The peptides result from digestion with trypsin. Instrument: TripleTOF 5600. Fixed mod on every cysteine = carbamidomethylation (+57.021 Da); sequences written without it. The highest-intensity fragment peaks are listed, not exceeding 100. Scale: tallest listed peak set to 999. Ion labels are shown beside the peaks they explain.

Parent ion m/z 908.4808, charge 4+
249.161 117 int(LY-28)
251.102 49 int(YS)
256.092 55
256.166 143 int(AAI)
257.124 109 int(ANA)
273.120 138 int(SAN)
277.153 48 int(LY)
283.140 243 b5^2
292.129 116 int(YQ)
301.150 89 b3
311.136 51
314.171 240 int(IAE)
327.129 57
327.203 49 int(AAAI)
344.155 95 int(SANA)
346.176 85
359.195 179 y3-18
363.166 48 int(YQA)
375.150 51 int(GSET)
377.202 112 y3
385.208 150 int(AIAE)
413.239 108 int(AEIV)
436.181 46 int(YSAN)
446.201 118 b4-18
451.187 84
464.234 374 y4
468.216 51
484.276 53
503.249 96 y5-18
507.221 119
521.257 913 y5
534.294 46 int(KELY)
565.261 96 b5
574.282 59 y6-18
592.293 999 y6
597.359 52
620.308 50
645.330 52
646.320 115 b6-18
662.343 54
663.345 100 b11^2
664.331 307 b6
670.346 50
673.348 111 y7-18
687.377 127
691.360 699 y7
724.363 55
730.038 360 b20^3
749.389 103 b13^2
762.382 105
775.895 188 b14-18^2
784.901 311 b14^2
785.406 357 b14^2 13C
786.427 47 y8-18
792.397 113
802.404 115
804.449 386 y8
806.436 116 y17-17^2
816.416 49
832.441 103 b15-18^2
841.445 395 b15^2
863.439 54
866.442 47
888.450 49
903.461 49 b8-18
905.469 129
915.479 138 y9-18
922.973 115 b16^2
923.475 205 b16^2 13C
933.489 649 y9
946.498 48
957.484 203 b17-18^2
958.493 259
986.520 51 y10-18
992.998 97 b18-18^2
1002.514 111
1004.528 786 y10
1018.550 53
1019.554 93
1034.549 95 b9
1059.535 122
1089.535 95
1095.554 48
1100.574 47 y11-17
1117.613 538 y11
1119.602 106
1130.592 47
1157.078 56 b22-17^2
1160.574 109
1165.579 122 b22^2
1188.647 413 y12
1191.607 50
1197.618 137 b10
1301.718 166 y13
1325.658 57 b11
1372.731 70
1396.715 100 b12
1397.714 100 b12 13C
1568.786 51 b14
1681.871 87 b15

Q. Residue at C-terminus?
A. K, lysine.

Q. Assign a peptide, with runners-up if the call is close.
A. DGKYTVKELYQATAIYSANAAAIAIAEIVAGSETK [very strong]

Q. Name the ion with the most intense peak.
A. m/z 592.293 corresponds to y6, i.e. the last 6 residues (AGSETK), charge 1+.

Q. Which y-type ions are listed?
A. y3, y4, y5, y6, y7, y8, y9, y10, y11, y12 and y13.